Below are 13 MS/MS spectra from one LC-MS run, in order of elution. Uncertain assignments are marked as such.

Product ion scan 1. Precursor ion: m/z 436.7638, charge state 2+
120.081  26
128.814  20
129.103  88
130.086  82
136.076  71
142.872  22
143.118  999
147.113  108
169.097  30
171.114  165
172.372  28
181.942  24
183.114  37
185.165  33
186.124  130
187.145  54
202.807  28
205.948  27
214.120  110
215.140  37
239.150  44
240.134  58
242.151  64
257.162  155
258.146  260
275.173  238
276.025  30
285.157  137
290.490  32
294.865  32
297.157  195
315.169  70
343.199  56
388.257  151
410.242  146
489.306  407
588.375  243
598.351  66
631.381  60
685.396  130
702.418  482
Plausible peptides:
1. GLNVTIQK (confidence 0.99)
Modified residues: none
Chemical formula: C38H69N11O12
Error: +0.4 ppm
Bonds covered: 6 of 7
Peak assignments: 129.103 y1-H2O, 130.086 y1-NH3, 143.118 a2, 147.113 y1, 171.114 b2, 186.124 int NV-CO, 187.145 int TI-CO, 214.120 int NV, 215.140 int TI, 242.151 int IQ, 257.162 a3, 258.146 y2-NH3, 275.173 y2, 285.157 b3, 297.157 int NVT-H2O, 315.169 int NVT, 343.199 y6-NH3++, 388.257 y3, 489.306 y4, 588.375 y5, 685.396 y6-NH3, 702.418 y6

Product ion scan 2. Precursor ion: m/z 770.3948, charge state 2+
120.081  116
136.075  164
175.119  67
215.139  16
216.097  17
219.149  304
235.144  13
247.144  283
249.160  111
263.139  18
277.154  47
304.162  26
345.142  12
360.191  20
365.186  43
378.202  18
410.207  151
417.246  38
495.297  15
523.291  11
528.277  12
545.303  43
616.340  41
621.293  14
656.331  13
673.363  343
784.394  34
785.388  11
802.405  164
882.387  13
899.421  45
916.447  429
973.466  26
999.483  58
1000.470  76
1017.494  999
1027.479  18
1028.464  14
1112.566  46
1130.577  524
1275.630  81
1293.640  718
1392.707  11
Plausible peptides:
1. FVYLTNEGAQLER (confidence 0.99)
Modified residues: none
Chemical formula: C69H106N18O22
Error: +1.4 ppm
Bonds covered: 12 of 12
Peak assignments: 120.081 imm F, 136.075 imm Y, 175.119 y1, 215.139 int LT, 216.097 int TN, 219.149 a2, 235.144 int VY-CO, 247.144 b2, 249.160 int YL-CO, 263.139 int VY, 277.154 int YL, 304.162 y2, 345.142 int TNE, 360.191 int YLT-H2O, 378.202 int YLT, 410.207 b3, 417.246 y3, 495.297 a4, 523.291 b4, 528.277 y4-NH3, 545.303 y4, 616.340 y5, 656.331 y6-NH3, 673.363 y6, 784.394 y7-H2O, 802.405 y7, 899.421 y8-NH3, 916.447 y8, 999.483 y9-H2O, 1000.470 y9-NH3, 1017.494 y9, 1112.566 y10-H2O, 1130.577 y10, 1275.630 y11-H2O, 1293.640 y11, 1392.707 y12

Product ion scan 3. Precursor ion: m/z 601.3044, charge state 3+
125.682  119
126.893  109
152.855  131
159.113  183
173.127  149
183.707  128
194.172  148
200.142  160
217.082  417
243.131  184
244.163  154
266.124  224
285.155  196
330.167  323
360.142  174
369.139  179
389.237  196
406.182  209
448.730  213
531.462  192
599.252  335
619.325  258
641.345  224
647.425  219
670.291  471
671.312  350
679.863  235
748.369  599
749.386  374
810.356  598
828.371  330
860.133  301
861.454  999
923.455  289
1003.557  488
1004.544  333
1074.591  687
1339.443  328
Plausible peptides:
1. HQFGEAASLLETEIEK (confidence 0.99)
Modified residues: none
Chemical formula: C79H124N20O28
Error: +1.1 ppm
Bonds covered: 8 of 15
Peak assignments: 266.124 b2, 389.237 y3, 599.252 b5, 619.325 y5, 670.291 b6, 748.369 y6, 810.356 b8-H2O, 828.371 b8, 861.454 y7

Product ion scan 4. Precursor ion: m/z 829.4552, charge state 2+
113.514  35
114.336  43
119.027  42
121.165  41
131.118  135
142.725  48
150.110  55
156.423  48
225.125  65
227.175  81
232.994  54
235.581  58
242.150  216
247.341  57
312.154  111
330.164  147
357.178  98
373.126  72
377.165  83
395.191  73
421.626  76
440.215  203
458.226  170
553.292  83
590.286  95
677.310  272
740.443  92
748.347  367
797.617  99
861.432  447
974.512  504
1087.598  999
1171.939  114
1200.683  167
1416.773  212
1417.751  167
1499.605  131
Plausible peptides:
1. LQDTIIILASNVDDK (confidence 0.99)
Modified residues: none
Chemical formula: C72H124N18O26
Error: +1.5 ppm
Bonds covered: 9 of 14
Peak assignments: 225.125 b2-NH3, 227.175 int II, 242.150 b2, 312.154 int DTI-H2O, 330.164 int DTI, 357.178 b3, 377.165 y3, 440.215 b4-H2O, 458.226 b4, 553.292 b5-H2O, 677.310 y6, 748.347 y7, 861.432 y8, 974.512 y9, 1087.598 y10, 1200.683 y11, 1416.773 y13

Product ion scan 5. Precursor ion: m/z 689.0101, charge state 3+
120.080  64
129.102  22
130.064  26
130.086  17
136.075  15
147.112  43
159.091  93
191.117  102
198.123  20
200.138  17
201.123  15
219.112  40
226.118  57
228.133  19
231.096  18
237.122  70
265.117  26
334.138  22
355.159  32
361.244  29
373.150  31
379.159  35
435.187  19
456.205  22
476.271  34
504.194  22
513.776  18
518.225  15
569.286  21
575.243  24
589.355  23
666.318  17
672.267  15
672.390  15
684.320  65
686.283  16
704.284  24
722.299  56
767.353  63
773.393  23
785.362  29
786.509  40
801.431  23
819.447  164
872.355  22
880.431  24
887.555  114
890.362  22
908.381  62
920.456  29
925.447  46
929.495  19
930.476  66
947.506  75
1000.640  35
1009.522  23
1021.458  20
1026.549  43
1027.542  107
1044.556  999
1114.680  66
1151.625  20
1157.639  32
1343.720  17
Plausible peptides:
1. AFDTTGEWLPQETLDTIK (confidence 0.99)
Modified residues: none
Chemical formula: C93H141N21O32
Error: +1.6 ppm
Bonds covered: 12 of 17
Peak assignments: 120.080 imm F, 129.102 y1-H2O, 130.086 y1-NH3, 147.112 y1, 159.091 imm W, 191.117 a2, 198.123 int PQ-CO, 219.112 b2, 226.118 int PQ, 231.096 int ET, 334.138 b3, 355.159 int PQE, 361.244 y3, 373.150 int GEW, 435.187 b4, 476.271 y4, 513.776 y9-H2O++, 518.225 b5-H2O, 575.243 b6-H2O, 589.355 y5, 672.390 y6-H2O, 684.320 int PQETLD, 704.284 b7-H2O, 722.299 b7, 801.431 y7-H2O, 819.447 y7, 890.362 b8-H2O, 908.381 b8, 929.495 y8-H2O, 930.476 y8-NH3, 947.506 y8, 1021.458 b9, 1026.549 y9-H2O, 1044.556 y9, 1157.639 y10, 1343.720 y11
Probably co-isolated: TYNITTLLAAAVK (2+), giving 265.117 b2, 379.159 b3, 786.509 y8, 887.555 y9, 1000.640 y10, 1114.680 y11

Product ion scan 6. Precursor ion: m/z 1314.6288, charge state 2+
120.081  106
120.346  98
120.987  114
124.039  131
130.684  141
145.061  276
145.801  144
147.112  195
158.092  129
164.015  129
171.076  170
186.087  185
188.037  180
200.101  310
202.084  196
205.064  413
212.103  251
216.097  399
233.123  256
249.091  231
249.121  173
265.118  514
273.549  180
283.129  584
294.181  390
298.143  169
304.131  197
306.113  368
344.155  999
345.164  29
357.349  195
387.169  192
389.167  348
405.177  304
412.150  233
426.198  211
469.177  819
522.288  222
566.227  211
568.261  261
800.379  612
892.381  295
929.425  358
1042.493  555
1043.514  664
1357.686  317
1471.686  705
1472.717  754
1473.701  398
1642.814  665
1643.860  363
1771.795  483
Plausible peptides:
1. SGAQVGPNFEGINSEVLEYDEVFK (confidence 0.90)
Modified residues: none
Chemical formula: C117H174N28O41
Error: +1.5 ppm
Bonds covered: 10 of 23
Peak assignments: 120.081 imm F, 145.061 b2, 147.112 y1, 216.097 b3, 294.181 y2, 344.155 b4, 426.198 b5-NH3, 522.288 y4, 800.379 y6, 929.425 y7, 1042.493 y8, 1471.686 y12

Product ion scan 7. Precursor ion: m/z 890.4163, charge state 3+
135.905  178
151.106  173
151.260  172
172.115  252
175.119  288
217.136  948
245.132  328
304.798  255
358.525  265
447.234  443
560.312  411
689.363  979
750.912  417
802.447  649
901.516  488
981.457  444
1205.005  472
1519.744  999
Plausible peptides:
1. MLNSFDAAYHSLC(cam)EEVLEIGNTR (confidence 0.90)
Modified residues: carbamidomethylation on C13
Chemical formula: C114H177N31O39S2
Error: +0.3 ppm
Bonds covered: 9 of 22
Peak assignments: 175.119 y1, 217.136 a2, 245.132 b2, 447.234 y4, 560.312 y5, 689.363 y6, 802.447 y7, 901.516 y8, 981.457 y17++, 1519.744 y13

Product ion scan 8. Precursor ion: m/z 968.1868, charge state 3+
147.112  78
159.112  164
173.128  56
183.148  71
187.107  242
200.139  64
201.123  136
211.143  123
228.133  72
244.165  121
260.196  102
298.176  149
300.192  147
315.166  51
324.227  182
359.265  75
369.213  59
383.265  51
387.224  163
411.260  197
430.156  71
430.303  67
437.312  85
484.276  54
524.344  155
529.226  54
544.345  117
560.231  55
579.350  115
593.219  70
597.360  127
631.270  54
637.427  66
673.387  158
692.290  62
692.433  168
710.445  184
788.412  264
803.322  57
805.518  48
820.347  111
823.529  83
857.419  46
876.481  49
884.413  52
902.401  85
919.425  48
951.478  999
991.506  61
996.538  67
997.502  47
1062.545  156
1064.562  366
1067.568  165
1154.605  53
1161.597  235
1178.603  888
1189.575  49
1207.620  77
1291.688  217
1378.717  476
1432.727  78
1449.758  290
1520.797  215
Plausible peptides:
1. SVISPIIITNTDQAASINIYDENAVIK (confidence 0.99)
Modified residues: none
Chemical formula: C128H212N32O44
Error: +1.7 ppm
Bonds covered: 21 of 26
Peak assignments: 147.112 y1, 159.112 a2, 173.128 int IS-CO, 183.148 int PI-CO, 187.107 b2, 200.139 int IN-CO, 201.123 int IS, 211.143 int PI, 228.133 int IN, 260.196 y2, 298.176 int ISP, 300.192 b3, 315.166 int SIN, 324.227 int PII, 359.265 y3, 369.213 b4-H2O, 387.224 b4, 411.260 int ISPI, 430.156 int DENA, 430.303 y4, 437.312 int PIII, 484.276 b5, 544.345 y5, 579.350 b6-H2O, 597.360 b6, 673.387 y6, 692.433 b7-H2O, 710.445 b7, 788.412 y7, 805.518 b8-H2O, 823.529 b8, 951.478 y8, 1064.562 y9, 1178.603 y10, 1291.688 y11, 1378.717 y12, 1432.727 y13-NH3, 1449.758 y13, 1520.797 y14

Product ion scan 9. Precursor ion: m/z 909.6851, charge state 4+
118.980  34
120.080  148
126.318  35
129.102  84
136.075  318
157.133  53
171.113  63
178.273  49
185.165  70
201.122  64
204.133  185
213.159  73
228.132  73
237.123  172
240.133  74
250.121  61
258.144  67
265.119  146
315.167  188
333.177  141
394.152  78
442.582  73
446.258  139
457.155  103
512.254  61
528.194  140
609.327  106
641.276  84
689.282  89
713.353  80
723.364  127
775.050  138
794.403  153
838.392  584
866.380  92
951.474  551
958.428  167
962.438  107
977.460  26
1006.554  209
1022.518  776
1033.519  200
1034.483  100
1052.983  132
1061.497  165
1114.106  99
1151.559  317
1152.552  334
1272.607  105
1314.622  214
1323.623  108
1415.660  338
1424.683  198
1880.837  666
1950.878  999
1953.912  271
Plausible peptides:
1. TPTADLEDDKPQLPDEDALGVTYEAIDNYLEGK (confidence 0.90)
Modified residues: none
Chemical formula: C158H243N37O61
Error: +1.7 ppm
Bonds covered: 14 of 32
Peak assignments: 129.102 y1-H2O, 136.075 imm Y, 171.113 a2, 201.122 int VT, 204.133 y2, 237.123 int TY-CO, 240.133 int GVT-H2O, 258.144 int GVT, 265.119 int TY, 315.167 y3-H2O, 333.177 y3, 446.258 y4, 457.155 int PDED, 528.194 int PDEDA, 609.327 y5, 641.276 int PDEDAL, 723.364 y6, 838.392 y7, 951.474 y8, 1022.518 y9, 1052.983 b20-NH3++, 1061.497 b20++, 1151.559 y10, 1152.552 b22-H2O++, 1314.622 y11, 1415.660 y12, 1424.683 b13, 1880.837 b17

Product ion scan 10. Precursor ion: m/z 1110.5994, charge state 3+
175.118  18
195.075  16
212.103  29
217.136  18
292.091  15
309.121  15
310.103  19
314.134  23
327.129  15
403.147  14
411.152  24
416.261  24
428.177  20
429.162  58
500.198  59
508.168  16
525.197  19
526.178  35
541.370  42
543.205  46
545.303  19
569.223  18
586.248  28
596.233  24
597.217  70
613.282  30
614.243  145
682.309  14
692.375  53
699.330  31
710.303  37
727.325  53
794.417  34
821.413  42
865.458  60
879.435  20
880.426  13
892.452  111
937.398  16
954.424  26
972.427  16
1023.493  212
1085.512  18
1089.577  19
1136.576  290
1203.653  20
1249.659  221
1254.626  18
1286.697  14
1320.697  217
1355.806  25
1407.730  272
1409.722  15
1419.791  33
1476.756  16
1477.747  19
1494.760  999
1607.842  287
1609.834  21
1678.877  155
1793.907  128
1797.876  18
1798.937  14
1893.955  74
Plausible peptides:
1. MIALDLHAPQIQGFFDIPIDHLM(ox)GVPILAK (confidence 0.60)
Peak assignments: 217.136 a2, 541.370 y5, 794.417 b7, 865.458 b8, 1203.653 b11, 1355.806 y13-CH4SO, 1419.791 y13, 1797.876 b16, 1893.955 b17-NH3
Probably co-isolated: NPDTDAISSAIIMAEFEQLR (2+), giving 175.118 y1, 212.103 b2, 327.129 b3, 416.261 y3, 428.177 b4, 543.205 b5, 545.303 y4, 614.243 b6, 727.325 b7, 821.413 y6, 892.452 y7, 972.427 b10, 1023.493 y8, 1085.512 b11, 1136.576 y9, 1249.659 y10, 1320.697 y11, 1407.730 y12, 1494.760 y13, 1607.842 y14, 1678.877 y15, 1793.907 y16

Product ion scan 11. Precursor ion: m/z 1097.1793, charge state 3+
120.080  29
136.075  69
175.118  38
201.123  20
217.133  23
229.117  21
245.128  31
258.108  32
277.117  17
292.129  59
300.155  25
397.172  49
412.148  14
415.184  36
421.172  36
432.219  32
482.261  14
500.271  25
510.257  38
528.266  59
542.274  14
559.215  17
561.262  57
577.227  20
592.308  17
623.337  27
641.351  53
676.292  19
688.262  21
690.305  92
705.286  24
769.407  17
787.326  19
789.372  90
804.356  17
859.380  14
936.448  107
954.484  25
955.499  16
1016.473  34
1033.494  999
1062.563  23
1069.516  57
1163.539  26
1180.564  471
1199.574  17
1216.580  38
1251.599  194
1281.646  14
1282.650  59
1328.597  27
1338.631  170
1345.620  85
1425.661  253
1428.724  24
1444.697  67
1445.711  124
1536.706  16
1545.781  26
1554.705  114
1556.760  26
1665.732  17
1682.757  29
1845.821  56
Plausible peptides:
1. EVADLIQNADFEVYQESSAFPFVEEQER (confidence 0.99)
Modified residues: none
Chemical formula: C146H213N35O52
Error: +1.9 ppm
Bonds covered: 24 of 27
Peak assignments: 120.080 imm F, 136.075 imm Y, 175.118 y1, 201.123 a2, 217.133 int FP-CO, 229.117 b2, 245.128 int FP, 258.108 int QE, 277.117 int FE, 292.129 int YQ, 300.155 b3, 397.172 b4-H2O, 415.184 b4, 421.172 int YQE, 432.219 y3, 500.271 a5, 510.257 b5-H2O, 528.266 b5, 561.262 y4, 623.337 b6-H2O, 641.351 b6, 690.305 y5, 769.407 b7, 789.372 y6, 936.448 y7, 954.484 b9, 1016.473 y8-NH3, 1033.494 y8, 1069.516 b10, 1163.539 y9-NH3, 1180.564 y9, 1216.580 b11, 1251.599 y10, 1328.597 b12-NH3, 1338.631 y11, 1345.620 b12, 1425.661 y12, 1444.697 b13, 1536.706 y13-H2O, 1554.705 y13, 1665.732 y14-NH3, 1682.757 y14, 1845.821 y15

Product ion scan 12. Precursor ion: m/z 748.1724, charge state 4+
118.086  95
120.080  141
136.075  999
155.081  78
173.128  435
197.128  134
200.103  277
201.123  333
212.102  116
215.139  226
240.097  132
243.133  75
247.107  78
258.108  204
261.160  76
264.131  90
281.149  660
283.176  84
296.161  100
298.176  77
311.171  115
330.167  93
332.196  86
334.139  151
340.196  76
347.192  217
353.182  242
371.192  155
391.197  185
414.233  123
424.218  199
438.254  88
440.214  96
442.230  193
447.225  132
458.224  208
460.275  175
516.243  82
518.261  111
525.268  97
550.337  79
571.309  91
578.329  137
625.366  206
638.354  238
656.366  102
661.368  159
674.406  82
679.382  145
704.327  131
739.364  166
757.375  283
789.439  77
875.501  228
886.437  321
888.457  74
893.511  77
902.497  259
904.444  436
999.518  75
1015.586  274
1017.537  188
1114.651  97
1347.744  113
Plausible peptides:
1. EIAGAITPVPGGVGPLTITMVLNNTLLAEK (confidence 0.90)
Modified residues: none
Chemical formula: C134H229N33O41S
Error: +1.2 ppm
Bonds covered: 10 of 29
Peak assignments: 200.103 int AGA, 212.102 int PGG, 215.139 a2, 243.133 b2, 296.161 b3-H2O, 298.176 int TPV, 311.171 int VPGG, 330.167 y3-NH3, 347.192 y3, 353.182 b4-H2O, 371.192 b4, 414.233 a5, 424.218 b5-H2O, 442.230 b5, 447.225 int TITM, 460.275 y4, 638.354 b7-H2O, 656.366 b7, 674.406 y6, 902.497 y8, 1015.586 y9, 1114.651 y10
Probably co-isolated: SIEQIDAFLAQYV (2+), giving 118.086 y1, 201.123 b2, 281.149 y2, 458.224 b4, 571.309 b5, 757.375 b7, 904.444 b8

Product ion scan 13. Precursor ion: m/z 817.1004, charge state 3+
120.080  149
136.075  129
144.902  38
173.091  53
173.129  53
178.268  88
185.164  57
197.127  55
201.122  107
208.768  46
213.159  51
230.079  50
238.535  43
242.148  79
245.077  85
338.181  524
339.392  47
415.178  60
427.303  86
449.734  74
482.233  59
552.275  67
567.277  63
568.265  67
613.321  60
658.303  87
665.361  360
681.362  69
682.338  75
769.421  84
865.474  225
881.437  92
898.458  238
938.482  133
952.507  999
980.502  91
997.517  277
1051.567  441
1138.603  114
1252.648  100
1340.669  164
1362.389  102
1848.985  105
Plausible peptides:
1. QLVDEIAEVLSNSVSTVIVDYR (confidence 0.99)
Modified residues: none
Chemical formula: C107H177N27O38
Error: +1.9 ppm
Bonds covered: 11 of 21
Peak assignments: 136.075 imm Y, 173.129 int LS-CO, 185.164 int LV-CO, 201.122 int LS, 213.159 int LV, 242.148 b2, 245.077 int DE, 338.181 y2, 552.275 y4, 567.277 b5-H2O, 568.265 b5-NH3, 665.361 y5, 865.474 y7, 898.458 b8, 952.507 y8, 997.517 b9, 1051.567 y9, 1138.603 y10, 1252.648 y11

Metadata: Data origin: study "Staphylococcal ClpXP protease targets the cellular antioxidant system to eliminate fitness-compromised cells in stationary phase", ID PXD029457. The origin of the sample is Staphylococcus aureus. Digestion of the proteins employed trypsin. Instrument used: Orbitrap Fusion Lumos.